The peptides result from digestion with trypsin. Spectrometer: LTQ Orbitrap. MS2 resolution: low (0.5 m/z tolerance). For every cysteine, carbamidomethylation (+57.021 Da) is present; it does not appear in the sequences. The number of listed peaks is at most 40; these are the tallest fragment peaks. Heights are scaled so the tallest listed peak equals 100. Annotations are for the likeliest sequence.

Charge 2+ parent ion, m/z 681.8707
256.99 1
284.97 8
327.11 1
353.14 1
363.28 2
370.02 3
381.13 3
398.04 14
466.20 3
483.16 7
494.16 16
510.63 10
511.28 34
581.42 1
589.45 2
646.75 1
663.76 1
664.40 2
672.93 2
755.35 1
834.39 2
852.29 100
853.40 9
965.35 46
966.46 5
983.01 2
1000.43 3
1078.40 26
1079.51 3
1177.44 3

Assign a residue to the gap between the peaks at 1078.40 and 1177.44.
With a residue mass of 99.07, valine (V) matches the gap of 99.04.

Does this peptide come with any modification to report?
Nope.

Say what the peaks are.
852.29 = y8, 965.35 = y9 +L, 1078.40 = y10 +I, 1177.44 = y11 +V, 589.45 = y11 2+, 284.97 = b3 +ANV, 398.04 = b4 +I, 511.28 = b5 +L, 1000.43 = b10, 381.13 = b4-NH3, 494.16 = b5-NH3, 370.02 = a4, 966.46 = y9 isotope, 1079.51 = y10 isotope

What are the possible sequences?
1. ANVILPSSAFSEK, secure

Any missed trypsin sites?
Zero missed sites.

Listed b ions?
b3, b4, b5 and b10.